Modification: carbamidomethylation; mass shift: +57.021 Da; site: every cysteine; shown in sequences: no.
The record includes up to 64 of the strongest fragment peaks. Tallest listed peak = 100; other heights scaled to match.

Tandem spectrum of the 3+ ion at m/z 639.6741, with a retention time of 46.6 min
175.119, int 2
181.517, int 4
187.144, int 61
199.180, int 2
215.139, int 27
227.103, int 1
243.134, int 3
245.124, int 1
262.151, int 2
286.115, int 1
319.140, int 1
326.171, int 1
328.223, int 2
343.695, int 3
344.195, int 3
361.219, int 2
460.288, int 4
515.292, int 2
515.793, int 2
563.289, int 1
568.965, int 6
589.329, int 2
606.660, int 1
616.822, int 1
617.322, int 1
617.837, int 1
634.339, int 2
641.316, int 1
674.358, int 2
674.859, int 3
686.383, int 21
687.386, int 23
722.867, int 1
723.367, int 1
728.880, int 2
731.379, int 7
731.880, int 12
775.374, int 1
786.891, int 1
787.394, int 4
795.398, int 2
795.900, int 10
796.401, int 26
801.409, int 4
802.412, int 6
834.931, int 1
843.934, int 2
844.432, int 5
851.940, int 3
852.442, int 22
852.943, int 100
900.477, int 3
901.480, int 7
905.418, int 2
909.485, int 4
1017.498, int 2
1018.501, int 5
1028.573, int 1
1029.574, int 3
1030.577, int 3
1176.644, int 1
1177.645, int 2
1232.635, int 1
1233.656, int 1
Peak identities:
175.119 → y1
187.144 → a2
215.139 → b2
245.124 → y2-NH3
262.151 → y2
286.115 → internal NNG
319.140 → internal NGF
326.171 → internal PEV
328.223 → b3
343.695 → y6^2+
344.195 → y3-NH3
361.219 → y3
460.288 → y4
589.329 → y5
686.383 → y6
786.891 → y14-NH3^2+
795.398 → y14^2+
801.409 → y7
851.940 → y15^2+
900.477 → y8
1028.573 → y9
Suggested sequence: TLLENNGFKVDPEVVSR, very high, 99%
Mods: none
Elemental formula: C84H137N23O28
Theoretical neutral mass: 1916.0003 Da
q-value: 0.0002
Source protein: Uncharacterized protein (CHLRE_01g025400v5, A0A2K3E6E5)
Location: 1681-1697
Protein's organism: Chlamydomonas reinhardtii
Neutral mass: 1916.000 Da
Stretches of unproven order: T1-L2, E4-F8

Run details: Organism: Chlamydomonas reinhardtii. Sample conditions: strain: CC-4422 (dhc1b-3, mt+); genotype: dhc1b-3 temperature-sensitive dynein-2 heavy chain mutant; material: cilia; treatment: 34 °C for 10 hours, in situ DSSO cross-linking; medium: Tris-acetate-phosphate (TAP); extract: DSSO cross-linked peptides, size exclusion chromatography fraction; fraction: SEC C4. Digestion enzyme: trypsin. The measurements were made on Orbitrap Eclipse.